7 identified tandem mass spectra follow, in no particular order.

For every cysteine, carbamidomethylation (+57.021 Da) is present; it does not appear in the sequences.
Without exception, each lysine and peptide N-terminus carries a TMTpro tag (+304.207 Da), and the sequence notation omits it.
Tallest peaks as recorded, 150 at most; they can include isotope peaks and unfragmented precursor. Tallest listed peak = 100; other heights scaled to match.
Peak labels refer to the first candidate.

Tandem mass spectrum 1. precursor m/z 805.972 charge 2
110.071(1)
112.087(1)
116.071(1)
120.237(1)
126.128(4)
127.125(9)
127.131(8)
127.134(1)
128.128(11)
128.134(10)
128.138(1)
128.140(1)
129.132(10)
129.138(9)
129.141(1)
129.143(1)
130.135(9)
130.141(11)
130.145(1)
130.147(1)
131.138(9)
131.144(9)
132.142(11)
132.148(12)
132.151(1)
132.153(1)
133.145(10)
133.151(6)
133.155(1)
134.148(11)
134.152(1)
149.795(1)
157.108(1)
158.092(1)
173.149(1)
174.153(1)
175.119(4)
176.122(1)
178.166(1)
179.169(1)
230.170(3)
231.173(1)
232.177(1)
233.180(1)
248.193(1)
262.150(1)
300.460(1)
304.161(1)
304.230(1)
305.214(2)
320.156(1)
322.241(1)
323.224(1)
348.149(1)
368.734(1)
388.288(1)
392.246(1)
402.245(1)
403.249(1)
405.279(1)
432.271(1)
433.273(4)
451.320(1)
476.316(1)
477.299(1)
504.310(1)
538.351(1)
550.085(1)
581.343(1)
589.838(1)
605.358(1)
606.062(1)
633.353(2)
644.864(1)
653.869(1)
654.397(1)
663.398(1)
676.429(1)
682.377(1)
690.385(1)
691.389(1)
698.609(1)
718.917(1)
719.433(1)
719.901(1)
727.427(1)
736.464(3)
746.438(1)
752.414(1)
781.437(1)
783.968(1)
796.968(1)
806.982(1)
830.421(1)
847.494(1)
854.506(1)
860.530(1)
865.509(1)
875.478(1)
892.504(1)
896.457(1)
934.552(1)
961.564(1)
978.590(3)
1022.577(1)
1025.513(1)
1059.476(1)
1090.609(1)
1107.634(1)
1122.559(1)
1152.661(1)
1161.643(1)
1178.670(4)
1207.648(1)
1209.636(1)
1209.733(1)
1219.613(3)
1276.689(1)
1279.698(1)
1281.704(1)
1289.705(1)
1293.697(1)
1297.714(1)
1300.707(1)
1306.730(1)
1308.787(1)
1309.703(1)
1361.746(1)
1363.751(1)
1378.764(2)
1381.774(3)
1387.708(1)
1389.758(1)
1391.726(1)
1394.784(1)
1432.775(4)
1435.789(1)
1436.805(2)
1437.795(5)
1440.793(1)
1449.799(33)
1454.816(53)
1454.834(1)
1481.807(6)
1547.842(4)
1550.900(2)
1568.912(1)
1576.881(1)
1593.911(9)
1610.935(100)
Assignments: y1 = 175.12; y2 = 304.16; y3 = 736.46; y4 = 865.51; y5 = 978.59; y6 = 1107.63; y7 = 1178.67; y7^2 = 589.84; b1 = 433.27; b2 = 504.31; b3 = 633.35; b4 = 746.44; b5 = 875.48; b6^2 = 654.40; b7^2 = 718.92; y1-H2O = 157.11; y1-NH3 = 158.09; y3-NH3 = 719.43; y4-H2O = 847.49; y5-NH3 = 961.56; y6-NH3 = 1090.61; y7-NH3 = 1161.64; a1 = 405.28; a2 = 476.32; a3 = 605.36; prec-H2O^2 = 796.97; prec = 1610.94; R-NH3 immonium = 112.09; intact tag = 305.21; tag reporter = 126.13; tag reporter = 127.13; tag reporter = 127.13; tag reporter = 127.13; tag reporter = 128.13; tag reporter = 128.13; tag reporter = 128.14; tag reporter = 128.14; tag reporter = 129.13; tag reporter = 129.14; tag reporter = 129.14; tag reporter = 129.14; tag reporter = 130.14; tag reporter = 130.14; tag reporter = 130.15; tag reporter = 130.15; tag reporter = 131.14; tag reporter = 131.14; tag reporter = 132.14; tag reporter = 132.15; tag reporter = 132.15; tag reporter = 132.15; tag reporter = 133.15; tag reporter = 133.15; tag reporter = 133.16; tag reporter = 134.15; tag reporter = 134.15; y1 M+1 = 176.12
Hits:
- QAELEKER	strong

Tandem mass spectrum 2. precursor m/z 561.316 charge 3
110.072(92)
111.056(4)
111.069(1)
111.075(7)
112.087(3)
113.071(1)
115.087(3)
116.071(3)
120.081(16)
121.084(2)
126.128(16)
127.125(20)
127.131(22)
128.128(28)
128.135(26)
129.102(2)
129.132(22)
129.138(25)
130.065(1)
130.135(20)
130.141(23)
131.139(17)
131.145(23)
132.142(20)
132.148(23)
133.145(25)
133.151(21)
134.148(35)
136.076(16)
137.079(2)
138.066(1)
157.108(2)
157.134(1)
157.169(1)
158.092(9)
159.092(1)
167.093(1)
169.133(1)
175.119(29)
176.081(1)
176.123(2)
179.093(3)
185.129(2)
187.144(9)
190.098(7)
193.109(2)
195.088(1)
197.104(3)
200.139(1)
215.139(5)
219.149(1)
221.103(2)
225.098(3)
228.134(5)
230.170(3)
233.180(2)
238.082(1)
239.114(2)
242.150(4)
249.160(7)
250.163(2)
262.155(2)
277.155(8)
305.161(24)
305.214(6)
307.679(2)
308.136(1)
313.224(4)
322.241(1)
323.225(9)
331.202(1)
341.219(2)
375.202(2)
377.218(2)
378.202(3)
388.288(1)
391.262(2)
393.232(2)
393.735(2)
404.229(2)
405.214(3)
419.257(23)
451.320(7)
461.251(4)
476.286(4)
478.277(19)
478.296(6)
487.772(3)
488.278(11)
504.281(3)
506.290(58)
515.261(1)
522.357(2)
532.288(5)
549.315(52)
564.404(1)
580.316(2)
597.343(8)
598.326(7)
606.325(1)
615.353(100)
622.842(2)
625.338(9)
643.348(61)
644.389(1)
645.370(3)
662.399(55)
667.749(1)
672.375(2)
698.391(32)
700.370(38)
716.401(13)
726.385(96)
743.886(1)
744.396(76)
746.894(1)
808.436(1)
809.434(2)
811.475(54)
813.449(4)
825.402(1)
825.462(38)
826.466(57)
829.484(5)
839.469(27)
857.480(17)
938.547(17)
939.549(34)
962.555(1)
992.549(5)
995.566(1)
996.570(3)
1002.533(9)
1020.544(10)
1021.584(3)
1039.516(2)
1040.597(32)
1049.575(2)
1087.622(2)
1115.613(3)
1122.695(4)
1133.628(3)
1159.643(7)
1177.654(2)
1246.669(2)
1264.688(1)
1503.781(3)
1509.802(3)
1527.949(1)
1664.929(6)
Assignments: y1 = 175.12; y4 = 478.28; y5 = 549.32; y6 = 662.40; y7 = 825.46; y8 = 938.55; b1 = 419.26; b2 = 506.29; b3 = 643.35; b4 = 744.40; b5 = 857.48; b6 = 1020.54; b7 = 1133.63; y1-H2O = 157.11; y1-NH3 = 158.09; y2-NH3 = 305.16; y3-NH3 = 404.23; y4-NH3 = 461.25; y5-NH3 = 532.29; y6-NH3 = 645.37; y7-NH3 = 808.44; y9-H2O = 1021.58; y10-NH3^2 = 580.32; y11-NH3 = 1246.67; b2-H2O = 488.28; b3-H2O = 625.34; b4-H2O = 726.39; b5-H2O = 839.47; b6-H2O = 1002.53; b7-H2O = 1115.61; b10-NH3^2 = 672.38; a1 = 391.26; a2 = 478.30; a3 = 615.35; a4 = 716.40; a5 = 829.48; a6 = 992.55; int LA-CO = 157.13; int LA = 185.13; int TL-CO = 187.14; int SH-CO = 197.10; int TL = 215.14; int HT-H2O = 221.10; int SH = 225.10; int AGV = 228.13; int HT = 239.11; int LAG = 242.15; int LY-CO = 249.16; int LY = 277.16; int LAGV = 341.22; int AGVF = 375.20; int TLY = 378.20; int YLAG = 405.21; int HTLY = 515.26; H immonium = 110.07; R-NH3 immonium = 112.09; F immonium = 120.08; Y immonium = 136.08; intact tag = 305.21; tag reporter = 126.13; tag reporter = 127.13; tag reporter = 127.13; tag reporter = 128.13; tag reporter = 128.14; tag reporter = 129.13; tag reporter = 129.14; tag reporter = 130.14; tag reporter = 130.14; tag reporter = 131.14; tag reporter = 131.15; tag reporter = 132.14; tag reporter = 132.15; tag reporter = 133.15; tag reporter = 133.15; tag reporter = 134.15; H immonium M+1 = 111.08; F immonium M+1 = 121.08; Y immonium M+1 = 137.08; y1 M+1 = 176.12; int LY-CO M+1 = 250.16
Hits:
- NSHTLYLAGVFR	very strong

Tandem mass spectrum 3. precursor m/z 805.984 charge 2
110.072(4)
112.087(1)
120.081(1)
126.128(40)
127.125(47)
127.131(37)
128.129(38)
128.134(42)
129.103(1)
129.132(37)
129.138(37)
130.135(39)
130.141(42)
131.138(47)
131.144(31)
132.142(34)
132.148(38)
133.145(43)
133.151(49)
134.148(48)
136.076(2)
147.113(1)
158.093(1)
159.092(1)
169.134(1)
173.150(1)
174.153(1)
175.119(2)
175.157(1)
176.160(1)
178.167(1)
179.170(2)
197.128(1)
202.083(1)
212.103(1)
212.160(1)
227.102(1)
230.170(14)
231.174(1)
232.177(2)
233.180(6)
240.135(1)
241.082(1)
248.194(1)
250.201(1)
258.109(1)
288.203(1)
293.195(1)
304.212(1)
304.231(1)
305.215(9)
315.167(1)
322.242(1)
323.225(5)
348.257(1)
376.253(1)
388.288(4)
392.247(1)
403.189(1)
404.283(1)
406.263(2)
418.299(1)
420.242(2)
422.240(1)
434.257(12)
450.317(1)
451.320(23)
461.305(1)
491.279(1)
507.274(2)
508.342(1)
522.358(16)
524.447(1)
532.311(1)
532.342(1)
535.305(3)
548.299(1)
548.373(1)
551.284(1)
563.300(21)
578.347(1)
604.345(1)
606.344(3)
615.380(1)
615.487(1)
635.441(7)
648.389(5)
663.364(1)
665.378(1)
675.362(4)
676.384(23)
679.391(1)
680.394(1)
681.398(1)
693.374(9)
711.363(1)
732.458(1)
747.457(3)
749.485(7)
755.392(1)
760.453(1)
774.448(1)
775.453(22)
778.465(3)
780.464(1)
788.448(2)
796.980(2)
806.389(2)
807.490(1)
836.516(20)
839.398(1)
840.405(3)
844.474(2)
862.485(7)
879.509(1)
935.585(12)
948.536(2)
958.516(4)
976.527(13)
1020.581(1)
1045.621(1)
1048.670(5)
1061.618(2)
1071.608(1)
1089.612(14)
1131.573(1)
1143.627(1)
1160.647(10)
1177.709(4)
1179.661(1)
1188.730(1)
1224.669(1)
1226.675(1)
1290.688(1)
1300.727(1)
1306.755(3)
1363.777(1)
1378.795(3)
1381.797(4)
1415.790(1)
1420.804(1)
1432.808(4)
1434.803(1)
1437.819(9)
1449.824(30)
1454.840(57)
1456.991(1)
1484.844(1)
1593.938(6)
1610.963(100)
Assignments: y1 = 451.32; y2 = 522.36; y3 = 635.44; y4 = 749.49; y5 = 836.52; y6 = 935.59; y7 = 1048.67; y8 = 1177.71; b1 = 434.26; b2 = 563.30; b3 = 676.38; b4 = 775.45; b5 = 862.49; b6 = 976.53; b7 = 1089.61; b8 = 1160.65; y4-NH3 = 732.46; b5-H2O = 844.47; b6-H2O = 958.52; b7-H2O = 1071.61; b8-NH3 = 1143.63; a1 = 406.26; a2 = 535.31; a3 = 648.39; a4 = 747.46; a6 = 948.54; a7 = 1061.62; prec-H2O^2 = 796.98; prec = 1610.96; int SN = 202.08; int SNL = 315.17; intact tag = 305.22; tag reporter = 126.13; tag reporter = 127.13; tag reporter = 127.13; tag reporter = 128.13; tag reporter = 128.13; tag reporter = 129.13; tag reporter = 129.14; tag reporter = 130.14; tag reporter = 130.14; tag reporter = 131.14; tag reporter = 131.14; tag reporter = 132.14; tag reporter = 132.15; tag reporter = 133.15; tag reporter = 133.15; tag reporter = 134.15
Hits:
- EEIVSNLAK	very strong

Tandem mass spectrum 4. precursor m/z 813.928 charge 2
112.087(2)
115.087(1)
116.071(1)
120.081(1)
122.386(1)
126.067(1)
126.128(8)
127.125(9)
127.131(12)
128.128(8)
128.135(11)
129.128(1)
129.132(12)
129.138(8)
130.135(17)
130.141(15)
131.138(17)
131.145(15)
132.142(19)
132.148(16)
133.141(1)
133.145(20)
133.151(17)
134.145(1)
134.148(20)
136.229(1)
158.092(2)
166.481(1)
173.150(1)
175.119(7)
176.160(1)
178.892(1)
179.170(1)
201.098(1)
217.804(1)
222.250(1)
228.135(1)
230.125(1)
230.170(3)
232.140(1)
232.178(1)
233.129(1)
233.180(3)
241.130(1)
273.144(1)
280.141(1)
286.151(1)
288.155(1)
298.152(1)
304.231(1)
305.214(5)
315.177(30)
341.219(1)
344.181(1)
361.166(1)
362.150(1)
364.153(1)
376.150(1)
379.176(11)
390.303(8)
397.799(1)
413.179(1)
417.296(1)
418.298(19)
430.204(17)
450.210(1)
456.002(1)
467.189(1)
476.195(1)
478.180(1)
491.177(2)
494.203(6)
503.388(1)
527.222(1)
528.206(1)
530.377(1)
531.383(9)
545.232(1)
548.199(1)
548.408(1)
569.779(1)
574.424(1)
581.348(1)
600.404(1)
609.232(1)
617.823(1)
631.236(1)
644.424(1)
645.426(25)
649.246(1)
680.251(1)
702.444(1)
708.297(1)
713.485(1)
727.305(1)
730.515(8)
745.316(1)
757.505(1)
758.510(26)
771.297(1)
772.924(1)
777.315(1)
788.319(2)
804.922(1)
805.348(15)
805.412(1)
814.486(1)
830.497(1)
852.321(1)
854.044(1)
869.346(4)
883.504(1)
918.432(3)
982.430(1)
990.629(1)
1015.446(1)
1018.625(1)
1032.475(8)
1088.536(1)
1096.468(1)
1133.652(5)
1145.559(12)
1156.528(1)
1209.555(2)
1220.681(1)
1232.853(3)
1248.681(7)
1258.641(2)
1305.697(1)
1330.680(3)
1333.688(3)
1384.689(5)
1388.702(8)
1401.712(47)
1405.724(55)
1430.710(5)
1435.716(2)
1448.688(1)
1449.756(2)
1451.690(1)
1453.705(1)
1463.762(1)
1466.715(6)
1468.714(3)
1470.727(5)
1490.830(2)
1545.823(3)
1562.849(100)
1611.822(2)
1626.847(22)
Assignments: y1 = 175.12; y3 = 379.18; y4 = 494.20; y5 = 609.23; y7 = 869.35; y8 = 982.43; y9 = 1096.47; y10 = 1209.56; b1 = 418.30; b2 = 531.38; b3 = 645.43; b4 = 758.51; b6 = 1018.63; b7 = 1133.65; b8 = 1248.68; b9 = 1305.70; y1-NH3 = 158.09; y3-CH4SO = 315.18; y3-H2O = 361.17; y3-NH3 = 362.15; y4-CH4SO = 430.20; y4-H2O = 476.20; y5-CH4SO = 545.23; y6-CH4SO = 708.30; y7-CH4SO = 805.35; y7-NH3 = 852.32; y8-CH4SO = 918.43; y9-CH4SO = 1032.48; y10-CH4SO = 1145.56; b10-NH3 = 1435.72; a1 = 390.30; a2 = 503.39; a4 = 730.52; a6 = 990.63; a8 = 1220.68; prec-H2O^2 = 804.92; prec-NH3^2 = 805.41; prec = 1626.85; int LNI = 341.22; int PYD = 376.15; int PYDD = 491.18; int PYDDG = 548.20; R-NH3 immonium = 112.09; intact tag = 305.21; tag reporter = 126.13; tag reporter = 127.13; tag reporter = 127.13; tag reporter = 128.13; tag reporter = 128.14; tag reporter = 129.13; tag reporter = 129.13; tag reporter = 129.14; tag reporter = 130.14; tag reporter = 130.14; tag reporter = 131.14; tag reporter = 131.15; tag reporter = 132.14; tag reporter = 132.15; tag reporter = 133.14; tag reporter = 133.15; tag reporter = 133.15; tag reporter = 134.15; tag reporter = 134.15
Hits:
- LLNIPYDDGM(+15.99)R	very strong

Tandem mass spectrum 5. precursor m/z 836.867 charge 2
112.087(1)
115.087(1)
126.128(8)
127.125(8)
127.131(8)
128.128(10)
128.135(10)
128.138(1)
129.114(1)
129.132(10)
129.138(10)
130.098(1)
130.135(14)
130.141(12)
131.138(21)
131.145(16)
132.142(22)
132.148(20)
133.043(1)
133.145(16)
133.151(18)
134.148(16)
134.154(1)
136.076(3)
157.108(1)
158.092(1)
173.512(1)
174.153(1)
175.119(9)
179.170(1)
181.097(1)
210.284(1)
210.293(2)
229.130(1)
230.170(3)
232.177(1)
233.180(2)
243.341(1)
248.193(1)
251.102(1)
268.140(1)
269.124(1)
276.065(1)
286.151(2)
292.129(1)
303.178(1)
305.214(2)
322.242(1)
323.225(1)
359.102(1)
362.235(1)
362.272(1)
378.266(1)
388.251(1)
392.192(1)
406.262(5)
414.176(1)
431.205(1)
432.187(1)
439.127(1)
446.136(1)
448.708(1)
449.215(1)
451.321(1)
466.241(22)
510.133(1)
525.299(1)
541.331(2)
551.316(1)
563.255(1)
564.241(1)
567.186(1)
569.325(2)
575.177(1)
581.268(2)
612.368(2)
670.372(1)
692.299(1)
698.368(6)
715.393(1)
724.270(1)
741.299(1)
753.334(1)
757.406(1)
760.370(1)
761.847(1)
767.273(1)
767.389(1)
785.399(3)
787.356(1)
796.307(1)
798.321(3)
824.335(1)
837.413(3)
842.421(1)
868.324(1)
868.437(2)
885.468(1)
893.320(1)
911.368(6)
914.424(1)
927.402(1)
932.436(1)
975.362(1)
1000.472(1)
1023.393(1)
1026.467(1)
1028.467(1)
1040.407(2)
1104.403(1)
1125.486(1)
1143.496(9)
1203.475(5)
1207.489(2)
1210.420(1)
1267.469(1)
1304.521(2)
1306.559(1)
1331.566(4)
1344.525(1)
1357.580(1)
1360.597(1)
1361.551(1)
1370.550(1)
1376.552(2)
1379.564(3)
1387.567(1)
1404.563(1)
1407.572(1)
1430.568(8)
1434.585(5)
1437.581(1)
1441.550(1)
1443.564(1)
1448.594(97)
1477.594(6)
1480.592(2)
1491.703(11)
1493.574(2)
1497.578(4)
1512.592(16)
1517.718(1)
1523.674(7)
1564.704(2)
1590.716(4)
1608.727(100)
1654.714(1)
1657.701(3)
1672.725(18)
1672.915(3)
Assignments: y1 = 175.12; y2 = 303.18; y3 = 466.24; y4 = 581.27; y5 = 741.30; y7 = 975.36; y8 = 1104.40; y9 = 1267.47; b1 = 406.26; b2 = 569.33; b3 = 698.37; b4 = 785.40; b5 = 932.44; b7 = 1207.49; b8 = 1370.55; y1-H2O = 157.11; y1-NH3 = 158.09; y2-NH3 = 286.15; y3-NH3 = 449.22; y4-H2O = 563.26; y4-NH3 = 564.24; y5-NH3 = 724.27; y6-CH4SO = 824.34; y7-CH4SO = 911.37; y8-CH4SO = 1040.41; y9-CH4SO = 1203.48; b2-H2O = 551.32; b4-H2O = 767.39; b5-CH4SO = 868.44; b5-H2O = 914.42; b6-CH4SO = 1028.47; b7-CH4SO = 1143.50; b8-CH4SO = 1306.56; b9-H2O = 1480.59; a1 = 378.27; a2 = 541.33; a3 = 670.37; a4 = 757.41; prec = 1672.73; R-NH3 immonium = 112.09; R immonium = 129.11; C(cam) immonium = 133.04; Y immonium = 136.08; intact tag = 305.21; tag reporter = 126.13; tag reporter = 127.13; tag reporter = 127.13; tag reporter = 128.13; tag reporter = 128.14; tag reporter = 128.14; tag reporter = 129.13; tag reporter = 129.14; tag reporter = 130.14; tag reporter = 130.14; tag reporter = 131.14; tag reporter = 131.15; tag reporter = 132.14; tag reporter = 132.15; tag reporter = 133.15; tag reporter = 133.15; tag reporter = 134.15; tag reporter = 134.15
Hits:
- TYESM(+15.99)CDYQR	very strong

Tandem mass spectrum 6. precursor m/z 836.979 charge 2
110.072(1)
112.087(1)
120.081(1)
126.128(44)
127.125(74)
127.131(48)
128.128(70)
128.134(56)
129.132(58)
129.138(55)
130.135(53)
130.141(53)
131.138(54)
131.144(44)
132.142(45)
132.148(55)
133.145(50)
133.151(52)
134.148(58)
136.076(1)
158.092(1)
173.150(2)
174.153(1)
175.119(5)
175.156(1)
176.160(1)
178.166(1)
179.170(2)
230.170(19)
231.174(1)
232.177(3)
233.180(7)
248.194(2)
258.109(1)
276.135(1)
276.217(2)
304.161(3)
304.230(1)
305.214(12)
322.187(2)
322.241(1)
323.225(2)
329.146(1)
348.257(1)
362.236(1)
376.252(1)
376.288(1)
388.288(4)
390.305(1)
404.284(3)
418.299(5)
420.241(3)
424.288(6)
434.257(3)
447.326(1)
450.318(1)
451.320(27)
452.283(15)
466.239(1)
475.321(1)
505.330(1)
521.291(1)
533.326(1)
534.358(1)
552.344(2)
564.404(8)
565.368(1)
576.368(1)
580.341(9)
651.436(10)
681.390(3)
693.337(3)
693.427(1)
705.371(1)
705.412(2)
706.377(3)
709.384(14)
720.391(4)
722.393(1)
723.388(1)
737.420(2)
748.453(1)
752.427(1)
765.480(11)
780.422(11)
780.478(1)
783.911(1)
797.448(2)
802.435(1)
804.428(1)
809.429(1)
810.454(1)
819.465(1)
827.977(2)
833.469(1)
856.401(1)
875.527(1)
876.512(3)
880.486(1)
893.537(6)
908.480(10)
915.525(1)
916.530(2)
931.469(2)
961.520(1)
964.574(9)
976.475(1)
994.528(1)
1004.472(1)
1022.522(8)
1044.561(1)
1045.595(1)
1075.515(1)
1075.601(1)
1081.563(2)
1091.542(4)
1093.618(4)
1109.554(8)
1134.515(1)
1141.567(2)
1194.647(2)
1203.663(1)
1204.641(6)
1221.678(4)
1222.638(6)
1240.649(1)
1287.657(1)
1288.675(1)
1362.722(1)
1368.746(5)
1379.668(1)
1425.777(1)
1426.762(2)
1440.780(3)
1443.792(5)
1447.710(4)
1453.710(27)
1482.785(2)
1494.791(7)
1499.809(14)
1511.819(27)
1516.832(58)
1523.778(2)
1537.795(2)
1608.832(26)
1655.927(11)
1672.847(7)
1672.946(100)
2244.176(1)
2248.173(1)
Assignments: y1 = 451.32; y2 = 564.40; y3 = 651.44; y4 = 765.48; y5 = 893.54; y6 = 964.57; y7 = 1093.62; y8 = 1221.68; b1 = 452.28; b2 = 580.34; b3 = 709.38; b4 = 780.42; b5 = 908.48; b6 = 1022.52; b7 = 1109.55; b8 = 1222.64; y4-NH3 = 748.45; y5-H2O = 875.53; y5-NH3 = 876.51; y7-H2O = 1075.60; y8-H2O = 1203.66; b7-H2O = 1091.54; a1 = 424.29; a2 = 552.34; a3 = 681.39; a4 = 752.43; a5 = 880.49; a6 = 994.53; a7 = 1081.56; a8 = 1194.65; prec-H2O^2 = 827.98; prec = 1672.95; int QEA = 329.15; F immonium = 120.08; intact tag = 305.21; tag reporter = 126.13; tag reporter = 127.13; tag reporter = 127.13; tag reporter = 128.13; tag reporter = 128.13; tag reporter = 129.13; tag reporter = 129.14; tag reporter = 130.14; tag reporter = 130.14; tag reporter = 131.14; tag reporter = 131.14; tag reporter = 132.14; tag reporter = 132.15; tag reporter = 133.15; tag reporter = 133.15; tag reporter = 134.15
Hits:
- FQEAQNSLK	very strong

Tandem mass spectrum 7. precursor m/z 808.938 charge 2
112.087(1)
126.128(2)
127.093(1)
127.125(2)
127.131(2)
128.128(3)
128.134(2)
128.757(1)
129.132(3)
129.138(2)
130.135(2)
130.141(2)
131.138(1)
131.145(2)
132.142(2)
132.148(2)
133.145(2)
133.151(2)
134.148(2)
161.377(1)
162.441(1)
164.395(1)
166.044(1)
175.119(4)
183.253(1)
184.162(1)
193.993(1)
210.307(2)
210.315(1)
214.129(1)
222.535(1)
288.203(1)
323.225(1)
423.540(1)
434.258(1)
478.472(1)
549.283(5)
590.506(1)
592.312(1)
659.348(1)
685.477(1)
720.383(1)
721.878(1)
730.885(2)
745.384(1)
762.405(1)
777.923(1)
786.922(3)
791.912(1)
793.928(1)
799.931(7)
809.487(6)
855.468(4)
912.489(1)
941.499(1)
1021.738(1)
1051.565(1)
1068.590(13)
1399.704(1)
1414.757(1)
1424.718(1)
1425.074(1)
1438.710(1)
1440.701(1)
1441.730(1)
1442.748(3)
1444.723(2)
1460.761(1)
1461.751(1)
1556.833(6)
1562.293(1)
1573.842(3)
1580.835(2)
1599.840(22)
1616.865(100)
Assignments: y1 = 175.12; y6 = 659.35; y8 = 855.47; y10 = 1068.59; y11^2 = 592.31; b1 = 434.26; b2 = 549.28; b4 = 762.41; b11 = 1442.75; b11^2 = 721.88; y10-NH3 = 1051.57; b4-NH3 = 745.38; b6-NH3 = 941.50; a11 = 1414.76; prec-H2O^2 = 799.93; prec = 1616.87; R-NH3 immonium = 112.09; tag reporter = 126.13; tag reporter = 127.13; tag reporter = 127.13; tag reporter = 128.13; tag reporter = 128.13; tag reporter = 129.13; tag reporter = 129.14; tag reporter = 130.14; tag reporter = 130.14; tag reporter = 131.14; tag reporter = 131.15; tag reporter = 132.14; tag reporter = 132.15; tag reporter = 133.15; tag reporter = 133.15; tag reporter = 134.15
Hits:
- EDGRPVPSTAQR	strong

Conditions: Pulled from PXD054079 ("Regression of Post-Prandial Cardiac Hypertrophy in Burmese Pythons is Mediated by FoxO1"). The analysed material came from Python bivittatus. The proteins underwent trypsin digestion. Acquired on Q Exactive HF-X. The software merged each recognised isotope cluster into one peak at charge 1.